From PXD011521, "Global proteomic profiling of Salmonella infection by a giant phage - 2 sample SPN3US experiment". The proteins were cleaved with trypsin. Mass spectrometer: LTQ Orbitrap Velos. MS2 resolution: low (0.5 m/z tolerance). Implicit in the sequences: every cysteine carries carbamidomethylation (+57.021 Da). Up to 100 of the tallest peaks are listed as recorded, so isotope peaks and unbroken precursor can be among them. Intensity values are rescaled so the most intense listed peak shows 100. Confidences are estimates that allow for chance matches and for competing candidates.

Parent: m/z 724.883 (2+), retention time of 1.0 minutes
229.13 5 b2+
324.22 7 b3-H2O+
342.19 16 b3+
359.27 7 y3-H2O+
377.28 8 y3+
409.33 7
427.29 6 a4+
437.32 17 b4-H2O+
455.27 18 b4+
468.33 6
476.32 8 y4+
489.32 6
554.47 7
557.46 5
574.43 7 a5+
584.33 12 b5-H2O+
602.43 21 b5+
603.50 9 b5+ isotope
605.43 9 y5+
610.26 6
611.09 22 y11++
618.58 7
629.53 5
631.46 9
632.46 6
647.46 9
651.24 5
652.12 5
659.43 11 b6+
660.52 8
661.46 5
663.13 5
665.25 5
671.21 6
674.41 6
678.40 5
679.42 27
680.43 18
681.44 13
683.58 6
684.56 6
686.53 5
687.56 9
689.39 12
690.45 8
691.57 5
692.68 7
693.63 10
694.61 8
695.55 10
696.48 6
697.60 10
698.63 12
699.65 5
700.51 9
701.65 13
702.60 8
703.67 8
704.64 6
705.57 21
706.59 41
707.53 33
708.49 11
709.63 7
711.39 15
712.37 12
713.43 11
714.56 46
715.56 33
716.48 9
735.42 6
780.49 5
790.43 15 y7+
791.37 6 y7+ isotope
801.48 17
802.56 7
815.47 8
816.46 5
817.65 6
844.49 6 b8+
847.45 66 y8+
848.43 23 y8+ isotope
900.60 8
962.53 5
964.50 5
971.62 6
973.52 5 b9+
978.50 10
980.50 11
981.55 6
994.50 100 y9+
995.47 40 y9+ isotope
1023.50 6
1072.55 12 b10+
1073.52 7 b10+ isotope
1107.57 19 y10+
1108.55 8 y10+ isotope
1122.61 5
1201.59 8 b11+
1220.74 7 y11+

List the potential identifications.
EVLIFGGQEVETK [almost certain]

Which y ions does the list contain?
y3, y4, y5, y7, y8, y9, y10 and y11.